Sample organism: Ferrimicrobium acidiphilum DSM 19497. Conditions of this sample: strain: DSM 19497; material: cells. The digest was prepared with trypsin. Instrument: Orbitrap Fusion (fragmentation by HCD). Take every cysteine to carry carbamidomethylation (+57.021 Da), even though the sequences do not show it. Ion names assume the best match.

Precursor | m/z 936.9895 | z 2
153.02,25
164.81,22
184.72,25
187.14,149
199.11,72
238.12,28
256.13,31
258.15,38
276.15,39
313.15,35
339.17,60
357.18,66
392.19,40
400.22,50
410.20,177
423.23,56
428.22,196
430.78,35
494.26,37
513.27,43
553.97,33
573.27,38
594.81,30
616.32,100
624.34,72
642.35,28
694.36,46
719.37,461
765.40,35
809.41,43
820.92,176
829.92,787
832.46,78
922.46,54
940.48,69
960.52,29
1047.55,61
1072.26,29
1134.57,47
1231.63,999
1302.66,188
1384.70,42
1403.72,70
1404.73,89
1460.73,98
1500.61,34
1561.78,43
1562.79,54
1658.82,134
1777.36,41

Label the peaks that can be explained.
y2 = 276.15; y3 = 423.23; y4 = 494.26; y6 = 719.37; y7 = 832.46; y8 = 960.52; y9 = 1047.55; y10 = 1134.57; y11 = 1231.63; y11(2+) = 616.32; y12 = 1302.66; y13 = 1403.72; y14 = 1460.73; y15 = 1561.78; y16 = 1658.82; y16(2+) = 829.92; b7 = 642.35; y2-18 = 258.15; y16-18(2+) = 820.92; b7-18 = 624.34; a2 = 187.14; internal-PT = 199.11; internal-PTG-18 = 238.12; internal-PTG = 256.13; internal-PTGT = 357.18; internal-PTGTA = 428.22; internal-PSSQL = 513.27; internal-PQAFE = 573.27; y13 iso1 = 1404.73; y15 iso1 = 1562.79

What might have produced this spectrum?
TIPTGTAPSSQLPQAFEK
Estimated probability: 99%